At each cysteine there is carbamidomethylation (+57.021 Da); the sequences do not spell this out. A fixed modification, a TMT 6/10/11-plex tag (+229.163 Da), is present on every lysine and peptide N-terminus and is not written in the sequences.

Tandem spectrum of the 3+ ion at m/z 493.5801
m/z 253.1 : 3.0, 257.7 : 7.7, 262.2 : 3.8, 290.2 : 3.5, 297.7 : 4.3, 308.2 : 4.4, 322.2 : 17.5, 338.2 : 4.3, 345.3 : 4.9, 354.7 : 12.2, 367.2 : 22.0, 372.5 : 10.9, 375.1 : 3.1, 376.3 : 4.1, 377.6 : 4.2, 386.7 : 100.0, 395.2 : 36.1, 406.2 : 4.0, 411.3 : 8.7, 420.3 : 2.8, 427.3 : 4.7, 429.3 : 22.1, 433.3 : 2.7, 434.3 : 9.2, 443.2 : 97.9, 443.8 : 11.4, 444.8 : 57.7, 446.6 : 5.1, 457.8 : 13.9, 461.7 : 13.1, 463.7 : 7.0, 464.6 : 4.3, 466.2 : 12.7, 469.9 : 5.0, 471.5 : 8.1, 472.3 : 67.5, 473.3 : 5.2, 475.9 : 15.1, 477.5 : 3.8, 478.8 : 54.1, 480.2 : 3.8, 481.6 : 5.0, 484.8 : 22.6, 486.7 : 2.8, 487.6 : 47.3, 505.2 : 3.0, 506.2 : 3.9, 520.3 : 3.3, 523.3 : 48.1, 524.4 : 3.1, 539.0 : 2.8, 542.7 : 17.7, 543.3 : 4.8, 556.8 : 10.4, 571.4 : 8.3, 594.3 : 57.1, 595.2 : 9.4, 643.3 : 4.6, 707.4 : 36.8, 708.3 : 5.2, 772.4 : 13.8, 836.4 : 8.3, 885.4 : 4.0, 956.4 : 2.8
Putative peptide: HM[+15.9949]EELAQGYR [0.99]
Monoisotopic mass: 1477.7187 Da
Cleavages seen: 8 of 9
Residues the ladder does not order: Y9-R10
Fragment assignments: b2^2+ at 257.7 | y4^2+ at 262.2 | y5^2+ at 297.7 | b3^2+ at 322.2 | y2 at 338.2 | y6^2+ at 354.7 | b1 at 367.2 | b4^2+ at 386.7 | y3 at 395.2 | b5-18^2+ at 434.3 | b5^2+ at 443.2 | b6^2+ at 478.8 | p-18^3+ at 487.6 | y4-18 at 505.2 | y4 at 523.3 | y4 13C at 524.4 | b7^2+ at 542.7 | y9^2+ at 556.8 | b8^2+ at 571.4 | y5 at 594.3 | y5 13C at 595.2 | b3 at 643.3 | y6 at 707.4 | y6 13C at 708.3 | b4 at 772.4 | y7 at 836.4 | b5 at 885.4 | b6 at 956.4

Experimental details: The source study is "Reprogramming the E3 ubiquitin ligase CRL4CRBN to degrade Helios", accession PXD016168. In terms of species, the sample is from Homo sapiens. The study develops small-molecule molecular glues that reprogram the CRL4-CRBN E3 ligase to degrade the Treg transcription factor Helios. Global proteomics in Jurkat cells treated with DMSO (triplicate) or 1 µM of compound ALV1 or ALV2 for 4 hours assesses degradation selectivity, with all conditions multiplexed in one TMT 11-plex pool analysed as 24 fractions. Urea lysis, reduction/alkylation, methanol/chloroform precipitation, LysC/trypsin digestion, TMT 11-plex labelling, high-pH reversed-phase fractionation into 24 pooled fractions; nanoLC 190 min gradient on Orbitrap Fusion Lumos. Recorded for this sample: run type: fraction series; strain: Jurkat; material: cells; health: T-cell acute lymphoblastic leukemia cell line; time: 4 hours; tmt channels: vehicle (DMSO) x3, ALV1 1 µM, ALV2 1 µM; fraction: 7. The peptides result from digestion with trypsin. Note that the data were acquired on Orbitrap Fusion Lumos with CID fragmentation. Expect fragment mass errors of up to 0.5 m/z.